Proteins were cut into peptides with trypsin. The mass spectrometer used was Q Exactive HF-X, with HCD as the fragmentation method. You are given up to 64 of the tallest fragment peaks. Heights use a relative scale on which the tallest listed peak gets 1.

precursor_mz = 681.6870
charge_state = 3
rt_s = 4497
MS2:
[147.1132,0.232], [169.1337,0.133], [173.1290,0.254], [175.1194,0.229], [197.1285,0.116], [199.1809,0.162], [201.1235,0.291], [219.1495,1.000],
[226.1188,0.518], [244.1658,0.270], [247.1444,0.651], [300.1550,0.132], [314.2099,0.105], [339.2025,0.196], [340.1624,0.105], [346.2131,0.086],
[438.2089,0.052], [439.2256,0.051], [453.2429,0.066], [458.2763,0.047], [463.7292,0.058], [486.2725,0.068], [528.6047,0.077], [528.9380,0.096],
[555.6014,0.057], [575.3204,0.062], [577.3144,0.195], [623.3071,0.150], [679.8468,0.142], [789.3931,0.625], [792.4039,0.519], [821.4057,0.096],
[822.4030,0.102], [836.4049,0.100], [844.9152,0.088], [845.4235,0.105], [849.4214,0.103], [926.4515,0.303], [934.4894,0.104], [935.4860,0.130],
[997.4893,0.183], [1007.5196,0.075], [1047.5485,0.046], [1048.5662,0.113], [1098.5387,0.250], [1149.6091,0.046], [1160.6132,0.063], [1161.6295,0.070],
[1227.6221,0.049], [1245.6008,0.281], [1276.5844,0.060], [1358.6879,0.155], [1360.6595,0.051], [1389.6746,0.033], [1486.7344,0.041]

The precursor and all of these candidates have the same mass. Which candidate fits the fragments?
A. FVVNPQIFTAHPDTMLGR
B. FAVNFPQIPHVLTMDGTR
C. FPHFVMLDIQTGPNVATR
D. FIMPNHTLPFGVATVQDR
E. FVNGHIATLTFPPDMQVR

Option: A; peptide: FVVNPQIFTAHPDTMLGR. Count the b and y ions that match: 15 for A, 1 for B, 1 for C, 1 for D and 3 for E.

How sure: very high, 99%
Annotated peaks: 219.1495 = a2; 247.1444 = b2; 789.3931 = y7; 792.4039 = y14^2+; 226.1188 = int PQ; 926.4515 = y8; 1245.6008 = y11; 1098.5387 = y10; 175.1194 = y1; 339.2025 = int PQI; 577.3144 = y5; 997.4893 = y9; 1358.6879 = y12; 623.3071 = y11^2+; 679.8468 = y12^2+; 340.1624 = int NPQ; 849.4214 = y15^2+; 346.2131 = b3; 486.2725 = int PQIF; 453.2429 = int NPQI; 463.7292 = y8^2+